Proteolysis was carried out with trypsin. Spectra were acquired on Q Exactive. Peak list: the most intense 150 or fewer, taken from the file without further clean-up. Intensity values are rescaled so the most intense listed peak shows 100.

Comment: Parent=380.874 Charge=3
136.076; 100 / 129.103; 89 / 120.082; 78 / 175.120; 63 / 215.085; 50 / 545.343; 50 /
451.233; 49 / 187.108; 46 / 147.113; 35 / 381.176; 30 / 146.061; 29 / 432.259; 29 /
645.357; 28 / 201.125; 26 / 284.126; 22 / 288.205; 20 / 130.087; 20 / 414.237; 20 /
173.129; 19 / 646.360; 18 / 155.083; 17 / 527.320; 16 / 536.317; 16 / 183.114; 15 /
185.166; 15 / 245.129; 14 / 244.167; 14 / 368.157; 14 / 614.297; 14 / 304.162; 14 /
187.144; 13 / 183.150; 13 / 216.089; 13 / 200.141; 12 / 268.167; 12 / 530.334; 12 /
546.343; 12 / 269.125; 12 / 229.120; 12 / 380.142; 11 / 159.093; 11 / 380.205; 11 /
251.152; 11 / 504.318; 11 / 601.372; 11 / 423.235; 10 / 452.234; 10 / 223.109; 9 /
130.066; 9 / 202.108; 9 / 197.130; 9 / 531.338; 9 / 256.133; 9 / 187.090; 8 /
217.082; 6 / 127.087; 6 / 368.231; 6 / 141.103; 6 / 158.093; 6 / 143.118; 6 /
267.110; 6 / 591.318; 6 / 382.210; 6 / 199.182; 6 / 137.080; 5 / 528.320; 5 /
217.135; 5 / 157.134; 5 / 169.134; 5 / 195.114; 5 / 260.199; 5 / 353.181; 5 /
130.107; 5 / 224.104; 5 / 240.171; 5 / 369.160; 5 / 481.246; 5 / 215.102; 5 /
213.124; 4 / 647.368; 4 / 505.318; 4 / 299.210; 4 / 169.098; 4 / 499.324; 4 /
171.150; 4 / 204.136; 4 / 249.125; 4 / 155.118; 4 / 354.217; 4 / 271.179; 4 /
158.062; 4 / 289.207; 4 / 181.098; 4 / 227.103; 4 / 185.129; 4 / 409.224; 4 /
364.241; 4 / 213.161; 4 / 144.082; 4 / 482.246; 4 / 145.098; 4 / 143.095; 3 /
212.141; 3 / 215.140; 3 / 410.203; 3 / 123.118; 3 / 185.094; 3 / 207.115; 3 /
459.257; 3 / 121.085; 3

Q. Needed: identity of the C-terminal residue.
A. R (arginine).

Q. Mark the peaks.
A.
* 120.08 = imm. F
* 121.09 = imm. F+i
* 136.08 = imm. Y
* 137.08 = imm. Y+i
* 141.10 = b3-H2O²⁺
* 158.09 = y1-NH3
* 169.10 = b2-NH3
* 175.12 = y1
* 299.21 = b3
* 304.16 = y2
* 414.24 = b4
* 451.23 = y3
* 452.23 = y3+i
* 499.32 = a5
* 527.32 = b5
* 528.32 = b5+i
* 614.30 = y4

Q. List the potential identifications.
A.
- KGIDLYFER | secure

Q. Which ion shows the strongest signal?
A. The peak at m/z 136.076 comes from imm. Y, that is, the immonium ion of tyrosine.

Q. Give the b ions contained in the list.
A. b3, b4 and b5.